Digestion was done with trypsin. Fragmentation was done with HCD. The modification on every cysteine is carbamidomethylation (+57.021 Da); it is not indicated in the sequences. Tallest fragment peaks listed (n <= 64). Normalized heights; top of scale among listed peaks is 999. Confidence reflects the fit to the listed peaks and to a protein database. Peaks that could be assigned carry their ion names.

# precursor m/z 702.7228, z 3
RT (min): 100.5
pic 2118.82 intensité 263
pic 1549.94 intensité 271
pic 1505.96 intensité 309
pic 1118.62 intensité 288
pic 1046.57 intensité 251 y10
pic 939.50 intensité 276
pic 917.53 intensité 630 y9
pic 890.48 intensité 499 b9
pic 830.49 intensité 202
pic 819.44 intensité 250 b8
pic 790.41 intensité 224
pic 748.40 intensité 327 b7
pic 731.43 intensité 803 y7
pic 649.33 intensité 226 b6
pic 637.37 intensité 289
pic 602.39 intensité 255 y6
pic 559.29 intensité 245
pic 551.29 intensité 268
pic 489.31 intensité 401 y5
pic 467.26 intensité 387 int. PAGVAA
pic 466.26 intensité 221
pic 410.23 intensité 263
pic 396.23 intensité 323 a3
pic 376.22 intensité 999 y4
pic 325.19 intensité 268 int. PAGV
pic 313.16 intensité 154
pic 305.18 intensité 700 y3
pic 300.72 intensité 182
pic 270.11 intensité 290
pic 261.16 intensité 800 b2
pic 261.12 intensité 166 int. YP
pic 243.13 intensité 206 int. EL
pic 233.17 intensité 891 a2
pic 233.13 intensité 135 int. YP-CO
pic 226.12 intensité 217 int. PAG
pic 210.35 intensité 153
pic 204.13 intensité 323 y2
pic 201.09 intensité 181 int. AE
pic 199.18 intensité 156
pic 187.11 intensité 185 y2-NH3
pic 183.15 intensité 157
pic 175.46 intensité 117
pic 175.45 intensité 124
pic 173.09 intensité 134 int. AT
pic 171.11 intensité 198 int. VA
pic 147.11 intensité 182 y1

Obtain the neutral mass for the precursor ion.
Result 2105.147 Da; calc: (m/z − 1.00728) × 3.

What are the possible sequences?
{"FLYPAGVAAVAESVELIATGK": "99%"}

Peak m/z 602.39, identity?
The signal at m/z 602.39 corresponds to y6, namely the last 6 residues (LIATGK), charge 1+.

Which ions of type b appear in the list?
b2, b6, b7, b8 and b9.

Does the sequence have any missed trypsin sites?
None were missed.

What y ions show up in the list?
y1, y2, y3, y4, y5, y6, y7, y9 and y10.